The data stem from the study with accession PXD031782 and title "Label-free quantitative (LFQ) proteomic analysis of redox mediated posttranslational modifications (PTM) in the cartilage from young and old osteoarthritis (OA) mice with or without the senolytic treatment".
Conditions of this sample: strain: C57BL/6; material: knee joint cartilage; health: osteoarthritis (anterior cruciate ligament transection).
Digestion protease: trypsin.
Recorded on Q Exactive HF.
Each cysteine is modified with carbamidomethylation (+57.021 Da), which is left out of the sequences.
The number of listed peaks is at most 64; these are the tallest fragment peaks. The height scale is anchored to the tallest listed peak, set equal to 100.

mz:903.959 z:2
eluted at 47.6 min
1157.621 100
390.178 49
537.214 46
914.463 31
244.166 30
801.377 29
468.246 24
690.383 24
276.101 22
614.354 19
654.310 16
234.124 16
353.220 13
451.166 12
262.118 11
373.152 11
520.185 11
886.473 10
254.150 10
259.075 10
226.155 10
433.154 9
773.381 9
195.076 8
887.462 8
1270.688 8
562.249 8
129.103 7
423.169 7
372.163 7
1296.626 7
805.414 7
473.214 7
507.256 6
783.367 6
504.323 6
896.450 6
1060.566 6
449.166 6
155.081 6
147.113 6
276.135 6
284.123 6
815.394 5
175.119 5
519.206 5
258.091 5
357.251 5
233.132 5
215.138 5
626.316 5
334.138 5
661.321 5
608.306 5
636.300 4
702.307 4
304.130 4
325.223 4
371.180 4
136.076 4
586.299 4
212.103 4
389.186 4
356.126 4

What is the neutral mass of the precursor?
First m/z − 1.00728, then × 2: 1805.903 Da.

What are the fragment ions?
147.113 is y1 +K, 244.166 is y2 +P, 357.251 is y3 +L, 504.323 is y4 +F, 690.383 is y6 +GE, 805.414 is y7 +D, 1060.566 is y10 +GVV, 1157.621 is y11 +P, 262.118 is b2 +NF, 390.178 is b3 +Q, 537.214 is b4 +M[Oxidation], 129.103 is y1-18, 226.155 is y2-18, 886.473 is y8-18, 372.163 is b3-18, 373.152 is b3-17, 473.214 is b4-64, 519.206 is b4-18, 520.185 is b4-17, 586.299 is b5-64, 234.124 is a2, 155.081 is PG internal, 254.150 is PGV internal, 276.101 is QM[Oxidation] internal, 276.135 is FQ internal, 334.138 is GEF internal, 353.220 is PGVV internal, 389.186 is QM[Oxidation]I internal, 423.169 is FQM[Oxidation] internal, 449.166 is DGEF internal, 468.246 is PGVVD internal

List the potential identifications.
NFQM[Oxidation]IPGVVDGEFLPK
Confidence: 99%
Runners-up: nothing close

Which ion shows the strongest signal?
Ion y11 is the peak at m/z 1157.621: the last 11 residues (PGVVDGEFLPK), charge 1+.

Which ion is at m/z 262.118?
The ion b2 gives the peak at m/z 262.118; it corresponds to the first 2 residues (NF), charge 1+.

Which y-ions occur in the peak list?
y1, y2, y3, y4, y6, y7, y10 and y11.

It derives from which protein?
Carboxylic ester hydrolase (Ces2g, E9PV38), residues 307 to 322.